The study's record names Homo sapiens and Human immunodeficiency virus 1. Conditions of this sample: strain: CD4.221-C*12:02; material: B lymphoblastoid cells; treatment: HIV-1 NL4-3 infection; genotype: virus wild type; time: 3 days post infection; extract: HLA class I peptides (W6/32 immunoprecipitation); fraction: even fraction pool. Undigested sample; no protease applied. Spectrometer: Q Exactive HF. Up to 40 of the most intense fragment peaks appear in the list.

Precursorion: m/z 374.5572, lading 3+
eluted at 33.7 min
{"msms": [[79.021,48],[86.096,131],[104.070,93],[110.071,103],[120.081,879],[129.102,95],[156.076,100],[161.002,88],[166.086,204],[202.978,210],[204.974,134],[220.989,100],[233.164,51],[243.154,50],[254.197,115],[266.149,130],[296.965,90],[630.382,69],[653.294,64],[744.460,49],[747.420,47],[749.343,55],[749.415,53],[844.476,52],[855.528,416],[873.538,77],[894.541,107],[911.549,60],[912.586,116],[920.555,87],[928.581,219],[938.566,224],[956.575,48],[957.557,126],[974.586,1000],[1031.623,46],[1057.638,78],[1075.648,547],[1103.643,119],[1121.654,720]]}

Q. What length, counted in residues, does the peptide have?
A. The peptide has 9 residues.

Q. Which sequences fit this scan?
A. FLRGRPKTF
Confidence in the match: 0.98

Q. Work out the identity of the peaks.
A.
y1: 166.09
y8: 974.59
b5: 630.38
b7: 855.53
b8: 956.58
y7-NH3: 844.48
y8-NH3: 957.56
b8-H2O: 938.57
a2: 233.16
a8: 928.58
precursor: 1121.65
immonium L/I: 86.10
immonium F: 120.08

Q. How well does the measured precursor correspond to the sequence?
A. By calculation the m/z is 374.5575, which means an error of -0.7 ppm.

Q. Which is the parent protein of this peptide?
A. Protein phosphatase methylesterase 1 (PPME1, Q9Y570, Homo sapiens), residues 197 to 205.

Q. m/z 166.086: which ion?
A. mz=166.086; ion=y1; description=the last residue (F), charge 1+

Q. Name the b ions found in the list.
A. b5, b7 and b8.